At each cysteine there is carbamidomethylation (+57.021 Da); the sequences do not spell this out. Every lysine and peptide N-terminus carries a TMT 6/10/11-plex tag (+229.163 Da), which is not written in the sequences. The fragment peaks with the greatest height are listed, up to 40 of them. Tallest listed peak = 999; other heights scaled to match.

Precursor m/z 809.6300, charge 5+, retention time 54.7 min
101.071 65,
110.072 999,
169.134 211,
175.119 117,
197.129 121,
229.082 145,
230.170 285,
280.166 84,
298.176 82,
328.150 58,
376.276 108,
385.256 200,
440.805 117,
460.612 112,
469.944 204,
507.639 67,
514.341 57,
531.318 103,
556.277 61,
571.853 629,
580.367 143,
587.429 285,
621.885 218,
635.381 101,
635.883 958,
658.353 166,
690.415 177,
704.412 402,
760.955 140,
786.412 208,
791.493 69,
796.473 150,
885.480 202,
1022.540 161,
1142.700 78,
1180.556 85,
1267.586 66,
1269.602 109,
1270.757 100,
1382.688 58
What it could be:
- KPPVFDQHLAPVTASEGDSVQLSCHVQGSEPIR, 99%
Modifications: only the fixed ones
Monoisotopic mass: 4043.0940 Da
Mass error: +4.8 ppm
Cleavages seen: 16 of 32
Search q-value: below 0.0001
From protein: Titin (Ttn, A2ASS6)
Location: 9232-9264
Taxon: Mus musculus
Measured neutral mass: 4043.114 Da
Residues whose order the peaks leave open: P2-V4, P11-Q21, S23-C24, G28-E30, P31-I32
Explained peaks: 101.07 immonium Q; 110.07 immonium H; 169.13 int(PV-CO); 175.12 y1; 197.13 int(PV); 230.17 tag ion; 280.17 int(PVT-H2O); 298.18 int(PVT); 385.26 y3; 440.81 b4²⁺; 469.94 b8³⁺; 507.64 b9³⁺; 514.34 b5²⁺; 531.32 b10³⁺; 556.28 int(PPVFD); 571.85 b6²⁺; 587.43 b1; 635.88 b7²⁺; 658.35 y6; 704.41 b8²⁺; 760.96 b9²⁺; 786.41 y7; 796.47 b10²⁺; 885.48 y8; 1022.54 y9; 1142.70 b6; 1269.60 y11; 1270.76 b7; 1382.69 y12

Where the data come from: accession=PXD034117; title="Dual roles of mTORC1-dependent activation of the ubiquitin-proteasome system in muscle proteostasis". The sample derives from Mus musculus. Experimental condition: material: skeletal muscle. Proteolysis was carried out with trypsin. Measurements were performed with Q Exactive HF as the instrument.